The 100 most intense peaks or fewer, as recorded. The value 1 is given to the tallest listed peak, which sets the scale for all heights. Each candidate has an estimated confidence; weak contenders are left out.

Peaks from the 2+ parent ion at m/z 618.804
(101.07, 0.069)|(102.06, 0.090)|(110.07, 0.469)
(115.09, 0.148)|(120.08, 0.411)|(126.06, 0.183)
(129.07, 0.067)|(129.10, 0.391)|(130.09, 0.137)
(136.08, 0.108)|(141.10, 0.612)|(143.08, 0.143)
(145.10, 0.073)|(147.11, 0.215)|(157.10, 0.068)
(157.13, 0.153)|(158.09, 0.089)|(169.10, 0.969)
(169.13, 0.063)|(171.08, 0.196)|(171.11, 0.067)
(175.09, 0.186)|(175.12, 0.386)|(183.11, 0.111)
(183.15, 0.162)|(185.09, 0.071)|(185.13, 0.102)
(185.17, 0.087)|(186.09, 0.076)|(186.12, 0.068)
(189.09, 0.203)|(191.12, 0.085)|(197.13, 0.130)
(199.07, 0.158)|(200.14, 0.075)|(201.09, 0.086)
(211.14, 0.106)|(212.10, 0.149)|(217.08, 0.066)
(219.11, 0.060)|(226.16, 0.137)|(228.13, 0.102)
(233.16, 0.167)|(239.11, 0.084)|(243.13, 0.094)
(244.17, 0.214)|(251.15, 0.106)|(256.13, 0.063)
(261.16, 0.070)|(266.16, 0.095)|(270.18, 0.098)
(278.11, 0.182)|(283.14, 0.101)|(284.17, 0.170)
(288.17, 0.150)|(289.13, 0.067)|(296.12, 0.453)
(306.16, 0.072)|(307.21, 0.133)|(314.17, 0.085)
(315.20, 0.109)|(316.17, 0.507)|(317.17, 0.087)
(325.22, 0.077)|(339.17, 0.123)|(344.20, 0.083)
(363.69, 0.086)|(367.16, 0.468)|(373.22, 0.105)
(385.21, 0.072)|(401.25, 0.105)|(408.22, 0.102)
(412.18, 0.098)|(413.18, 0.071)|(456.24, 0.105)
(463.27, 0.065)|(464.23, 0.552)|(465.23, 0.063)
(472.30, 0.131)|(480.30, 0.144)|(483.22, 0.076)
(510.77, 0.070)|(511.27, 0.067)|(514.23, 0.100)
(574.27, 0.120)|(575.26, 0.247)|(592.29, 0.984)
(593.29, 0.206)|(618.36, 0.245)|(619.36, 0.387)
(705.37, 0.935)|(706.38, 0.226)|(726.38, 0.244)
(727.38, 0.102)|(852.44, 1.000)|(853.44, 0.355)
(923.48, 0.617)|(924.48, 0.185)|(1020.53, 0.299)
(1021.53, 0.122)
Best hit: ESPAFIQGTMR
Confidence: 99%
Mods: none | Chemical formula: C53H85N15O17S | Calculated mass: 1235.5969 Da | Explained intensity: 59% | Bond coverage: 8 of 10 | Source protein: Chromatin remodelling complex ATPase chain ISW1 (crf4-1, Q7RXH5) | Residues: 174-184 | Species: Neurospora crassa
Peak labels:
mz,ion
101.07,Q immonium
102.06,a(1)+
120.08,F immonium
141.10,int PA-CO
157.10,int SP-CO
158.09,y(1)-NH3+
169.10,int PA
175.12,y(1)+
185.09,int SP
186.09,int QG
189.09,a(2)+
191.12,int AF-CO
199.07,b(2)-H2O+
217.08,b(2)+
219.11,int AF
233.16,int FI-CO
256.13,int SPA
261.16,int FI
289.13,y(2)-NH3+
296.12,b(3)-H2O+
306.16,y(2)+
316.17,int PAF
317.17,int PAF isotope
367.16,b(4)-H2O+
464.23,y(4)+
465.23,y(4)+ isotope
510.77,y(9)++
511.27,y(9)++ isotope
514.23,b(5)-H2O+
574.27,y(5)-H2O+
575.26,y(5)-NH3+
592.29,y(5)+
593.29,y(5)+ isotope
705.37,y(6)+
706.38,y(6)+ isotope
852.44,y(7)+
853.44,y(7)+ isotope
923.48,y(8)+
924.48,y(8)+ isotope
1020.53,y(9)+
1021.53,y(9)+ isotope

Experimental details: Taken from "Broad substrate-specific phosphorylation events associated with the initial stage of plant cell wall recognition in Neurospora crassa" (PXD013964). The sample comes from Neurospora crassa. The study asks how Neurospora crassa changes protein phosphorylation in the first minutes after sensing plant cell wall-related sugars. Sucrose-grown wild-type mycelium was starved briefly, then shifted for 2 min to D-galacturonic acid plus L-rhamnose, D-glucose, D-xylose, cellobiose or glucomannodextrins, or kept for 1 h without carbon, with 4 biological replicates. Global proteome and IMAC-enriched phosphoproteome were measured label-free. The digestion used trypsin. The experiment used Q Exactive as its mass spectrometer.